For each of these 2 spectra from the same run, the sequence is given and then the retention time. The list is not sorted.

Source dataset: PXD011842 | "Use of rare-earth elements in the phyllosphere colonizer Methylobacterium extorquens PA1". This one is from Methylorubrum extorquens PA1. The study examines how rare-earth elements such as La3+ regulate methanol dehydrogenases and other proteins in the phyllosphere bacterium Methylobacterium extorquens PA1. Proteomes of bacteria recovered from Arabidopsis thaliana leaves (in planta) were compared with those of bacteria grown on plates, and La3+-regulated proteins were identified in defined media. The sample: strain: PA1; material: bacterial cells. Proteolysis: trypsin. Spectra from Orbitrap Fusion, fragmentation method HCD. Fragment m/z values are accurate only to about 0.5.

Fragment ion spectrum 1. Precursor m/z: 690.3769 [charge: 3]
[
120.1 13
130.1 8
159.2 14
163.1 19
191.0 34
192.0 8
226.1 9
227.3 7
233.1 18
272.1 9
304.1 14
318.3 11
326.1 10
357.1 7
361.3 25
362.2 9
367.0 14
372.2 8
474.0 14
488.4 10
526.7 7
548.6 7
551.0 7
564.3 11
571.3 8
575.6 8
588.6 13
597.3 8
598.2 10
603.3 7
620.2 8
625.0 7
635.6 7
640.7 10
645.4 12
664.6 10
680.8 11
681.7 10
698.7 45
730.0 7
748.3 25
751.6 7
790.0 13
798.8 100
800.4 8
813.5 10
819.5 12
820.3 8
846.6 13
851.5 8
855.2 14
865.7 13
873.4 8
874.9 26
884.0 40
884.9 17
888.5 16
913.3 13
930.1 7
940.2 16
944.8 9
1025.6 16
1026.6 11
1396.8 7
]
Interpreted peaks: 120.1: F immonium; 130.1: y1-NH3+; 163.1: a1+; 191.0: b1+; 304.1: b2+; 361.3: b3+; 362.2: b3+ 13C; 488.4: y4+; 575.6: b5+; 603.3: y5+; 620.2: b12++; 698.7: y13++; 748.3: y14++; 798.8: y15++; 813.5: y7-H2O+; 855.2: y16++; 888.5: y8+; 940.2: y18++; 1025.6: y9+; 1026.6: y9+ 13C
Best match: [Carbamyl]-FLGLTVGTIVHGLDDGQRK
Match probability: 0.90
Also possible: none
Elution time: 101.3 minutes

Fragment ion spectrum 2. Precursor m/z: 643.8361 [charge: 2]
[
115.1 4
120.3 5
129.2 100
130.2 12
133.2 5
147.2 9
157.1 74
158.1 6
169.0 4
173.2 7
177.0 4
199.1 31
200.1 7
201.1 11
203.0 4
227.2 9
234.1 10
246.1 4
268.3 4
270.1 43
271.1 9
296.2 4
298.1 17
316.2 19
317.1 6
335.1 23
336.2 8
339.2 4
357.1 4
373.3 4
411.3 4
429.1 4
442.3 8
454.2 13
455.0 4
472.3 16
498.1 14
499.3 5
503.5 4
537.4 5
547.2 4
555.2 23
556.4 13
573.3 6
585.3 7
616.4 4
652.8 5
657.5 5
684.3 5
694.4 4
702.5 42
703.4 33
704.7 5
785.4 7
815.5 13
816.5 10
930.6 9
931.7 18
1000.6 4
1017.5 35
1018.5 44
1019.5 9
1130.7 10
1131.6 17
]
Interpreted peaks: 129.2: a1+; 147.2: y1+; 157.1: b1+; 234.1: y2+; 270.1: b2+; 335.1: y3+; 339.2: b3-H2O+; 357.1: b3+; 454.2: b4-H2O+; 455.0: b4-H2O+ 13C; 472.3: b4+; 498.1: y4+; 499.3: y4+ 13C; 555.2: y5+; 585.3: b5+; 684.3: y6-H2O+; 702.5: y6+; 815.5: y7+; 930.6: y8+; 1000.6: y9-NH3+; 1017.5: y9+; 1130.7: y10+
Best match: [Carbamyl]-IISDIFGYTSK
Match probability: 0.90
Also possible: none
Elution time: 109.2 minutes